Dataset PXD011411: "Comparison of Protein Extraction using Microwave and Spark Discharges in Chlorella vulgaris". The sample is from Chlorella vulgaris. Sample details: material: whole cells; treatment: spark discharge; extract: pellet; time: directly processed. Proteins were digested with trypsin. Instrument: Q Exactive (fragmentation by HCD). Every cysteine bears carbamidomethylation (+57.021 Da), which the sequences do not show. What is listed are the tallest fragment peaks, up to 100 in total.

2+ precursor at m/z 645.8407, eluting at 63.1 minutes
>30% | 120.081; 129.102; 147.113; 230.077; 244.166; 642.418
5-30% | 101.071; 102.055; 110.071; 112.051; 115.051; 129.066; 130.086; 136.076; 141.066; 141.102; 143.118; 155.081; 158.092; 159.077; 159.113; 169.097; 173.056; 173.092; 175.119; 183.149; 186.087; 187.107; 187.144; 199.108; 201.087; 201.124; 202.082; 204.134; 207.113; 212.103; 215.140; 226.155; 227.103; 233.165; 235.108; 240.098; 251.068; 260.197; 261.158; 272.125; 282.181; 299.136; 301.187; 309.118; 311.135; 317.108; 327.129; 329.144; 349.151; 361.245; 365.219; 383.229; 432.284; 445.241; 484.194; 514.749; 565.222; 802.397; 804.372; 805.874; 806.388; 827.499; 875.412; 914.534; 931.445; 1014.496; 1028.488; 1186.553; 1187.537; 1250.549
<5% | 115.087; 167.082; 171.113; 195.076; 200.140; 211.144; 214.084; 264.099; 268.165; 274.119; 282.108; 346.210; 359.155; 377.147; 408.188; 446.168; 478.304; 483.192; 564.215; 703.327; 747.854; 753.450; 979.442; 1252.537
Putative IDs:
  GGDFSGQPIATIK (very strong, 99%)
PTMs: none; Chemical formula: C57H91N15O19; Monoisotopic mass: 1289.6616 Da; Error: +4.1 ppm; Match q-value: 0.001; Source protein: Uncharacterized protein (D9Q98_004865, A0A9D4TNF7); Location: 104-116; Species: Chlorella vulgaris; Stretches of unproven order: G6-Q7, P8-I9
Interpreted peaks: 120.08: Imm-F; 642.42: y6; 129.10: y1-H2O; 230.08: b3; 147.11: y1; 914.53: y9; 827.50: y8; 130.09: y1-NH3; 349.15: a4; 432.28: y4; 361.25: y3; 101.07: Imm-Q; 115.05: b2; 282.18: internal PIA; 383.23: internal PIAT; 260.20: y2; 202.08: a3; 753.45: y7-NH3; 377.15: b4; 446.17: b5-H2O